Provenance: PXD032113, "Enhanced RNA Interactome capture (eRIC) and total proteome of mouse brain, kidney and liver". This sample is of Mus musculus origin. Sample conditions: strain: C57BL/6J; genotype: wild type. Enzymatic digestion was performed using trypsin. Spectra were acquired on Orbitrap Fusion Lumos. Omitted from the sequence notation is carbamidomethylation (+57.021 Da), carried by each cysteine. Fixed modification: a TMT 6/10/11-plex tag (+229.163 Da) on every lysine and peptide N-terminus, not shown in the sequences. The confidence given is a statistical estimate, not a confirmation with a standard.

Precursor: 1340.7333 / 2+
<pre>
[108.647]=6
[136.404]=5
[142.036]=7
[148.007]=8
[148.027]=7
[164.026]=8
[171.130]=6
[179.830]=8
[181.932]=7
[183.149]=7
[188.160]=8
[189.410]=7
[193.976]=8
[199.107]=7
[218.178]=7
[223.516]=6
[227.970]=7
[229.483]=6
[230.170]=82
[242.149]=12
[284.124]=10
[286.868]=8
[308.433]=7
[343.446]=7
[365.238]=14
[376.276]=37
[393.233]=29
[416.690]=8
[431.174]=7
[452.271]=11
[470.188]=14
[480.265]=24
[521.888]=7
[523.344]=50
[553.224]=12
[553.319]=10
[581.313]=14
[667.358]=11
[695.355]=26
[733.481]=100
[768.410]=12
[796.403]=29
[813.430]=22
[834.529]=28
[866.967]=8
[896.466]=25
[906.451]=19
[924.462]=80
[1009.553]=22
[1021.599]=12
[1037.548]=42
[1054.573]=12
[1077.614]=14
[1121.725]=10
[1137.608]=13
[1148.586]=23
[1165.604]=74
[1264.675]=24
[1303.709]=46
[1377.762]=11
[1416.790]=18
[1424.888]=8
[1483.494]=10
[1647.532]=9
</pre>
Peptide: YSTNTQIQVLPEGGETPIFK, very high
Modifications: only the fixed ones
Precursor error: -0.2 ppm
Share of listed intensity explained: 78%
Backbone bonds with an ion: 15 of 19
From protein: Scinderin (Scin, Q60604)
Residues: 322-341
Species: Mus musculus
Observed mass: 2679.452 Da
Order taken from the database: P11-E12, G13-E15, P17-I18
Explained peaks:
ion	m/z
int(TP)	199.107
cleaved tag	230.170
int(QI)	242.149
int(PEG)	284.124
a1	365.238
y1	376.276
b1	393.233
a2	452.271
int(PEGGE)	470.188
b2	480.265
y2	523.344
a3	553.319
b3	581.313
a4	667.358
b4	695.355
y4	733.481
a5	768.410
b5	796.403
y5	834.529
a6	896.466
b6-H2O	906.451
b6	924.462
a7	1009.553
b7	1037.548
y8	1077.614
a8	1137.608
b8-NH3	1148.586
b8	1165.604
b9	1264.675
y10	1303.709
b10	1377.762
y11	1416.790